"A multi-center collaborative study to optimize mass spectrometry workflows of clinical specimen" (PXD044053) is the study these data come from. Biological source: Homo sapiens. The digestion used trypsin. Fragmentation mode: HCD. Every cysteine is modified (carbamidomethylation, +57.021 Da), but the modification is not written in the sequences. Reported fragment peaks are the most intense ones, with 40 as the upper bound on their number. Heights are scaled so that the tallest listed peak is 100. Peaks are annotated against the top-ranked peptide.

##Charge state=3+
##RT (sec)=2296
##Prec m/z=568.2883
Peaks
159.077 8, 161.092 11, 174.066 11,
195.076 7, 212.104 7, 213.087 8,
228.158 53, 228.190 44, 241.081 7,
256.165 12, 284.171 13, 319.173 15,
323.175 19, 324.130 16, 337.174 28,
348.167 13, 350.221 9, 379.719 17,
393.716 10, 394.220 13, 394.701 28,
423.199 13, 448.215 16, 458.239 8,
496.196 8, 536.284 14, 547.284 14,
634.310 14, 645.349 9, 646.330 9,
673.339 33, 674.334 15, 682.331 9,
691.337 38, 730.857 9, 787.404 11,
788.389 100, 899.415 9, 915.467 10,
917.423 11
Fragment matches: y3 +SGR = 319.173, y4 +E = 448.215, y5 +V = 547.284, y6 +S = 634.310, y7 +G = 691.337, y8 +P = 788.389, y8^2 = 394.701, y9 +E = 917.423, b3 +GEH = 324.130, b4 +V = 423.199, b4^2 = 212.104, b5 +L = 536.284, b6 +H = 673.339, b6^2 = 337.174, b7^2 +L = 393.716, b8 +E = 915.467, b8^2 = 458.239, y9-H2O = 899.415, a2 = 159.077, a6 = 645.349, int(HVL) = 350.221
Top hit: GEHVLHLEPGSVESGR, probability 99%
Modifications: none
Elemental formula: C72H115N23O25
Calculated monoisotopic mass: 1701.8434 Da
Precursor error: -0.2 ppm
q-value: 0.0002
Protein: Semaphorin-3G (SEMA3G, Q9NS98)
Location: 152-167
Observed mass: 1701.843 Da
Order not shown by the fragments: G1-H3, S14-R16